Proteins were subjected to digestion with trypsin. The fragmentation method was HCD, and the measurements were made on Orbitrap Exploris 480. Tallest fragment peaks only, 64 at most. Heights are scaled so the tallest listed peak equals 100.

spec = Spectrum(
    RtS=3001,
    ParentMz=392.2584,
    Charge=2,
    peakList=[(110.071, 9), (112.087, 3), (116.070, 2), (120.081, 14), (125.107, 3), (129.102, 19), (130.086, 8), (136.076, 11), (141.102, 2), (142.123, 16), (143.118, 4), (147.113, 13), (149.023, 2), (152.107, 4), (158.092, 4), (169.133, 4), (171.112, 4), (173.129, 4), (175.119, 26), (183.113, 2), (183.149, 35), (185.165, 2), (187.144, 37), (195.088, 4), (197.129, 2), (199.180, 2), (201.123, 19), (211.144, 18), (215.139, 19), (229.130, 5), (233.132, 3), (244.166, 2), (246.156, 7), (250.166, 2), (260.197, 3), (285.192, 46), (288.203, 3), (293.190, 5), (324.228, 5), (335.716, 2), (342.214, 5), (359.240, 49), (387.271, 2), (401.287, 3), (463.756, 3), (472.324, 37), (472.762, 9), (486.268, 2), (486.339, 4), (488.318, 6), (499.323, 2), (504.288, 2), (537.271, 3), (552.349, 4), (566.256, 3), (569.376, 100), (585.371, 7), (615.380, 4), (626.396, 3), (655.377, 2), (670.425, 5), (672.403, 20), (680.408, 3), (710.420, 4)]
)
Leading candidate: ITPIIAR
Certainty: near certain, 99%
PTMs: none; Elemental formula: C36H66N10O9; Theoretical neutral mass: 782.5014 Da; Precursor mass error: +1.0 ppm; Share of listed intensity explained: 62%; Bond coverage: 6 of 6; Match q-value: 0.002; Order not fixed by the main ion series: none
Annotated peaks:
* 175.119 = y1
* 246.156 = y2
* 359.240 = y3
* 472.324 = y4
* 569.376 = y5
* 285.192 = y5++
* 670.425 = y6
* 335.716 = y6++
* 215.139 = b2
* 158.092 = y1-NH3
* 229.130 = y2-NH3
* 342.214 = y3-NH3
* 552.349 = y5-NH3
* 197.129 = b2-H2O
* 187.144 = a2
* 183.149 = int. PI-CO
* 211.144 = int. PI
* 324.228 = int. PII
* 112.087 = imm(R-NH3)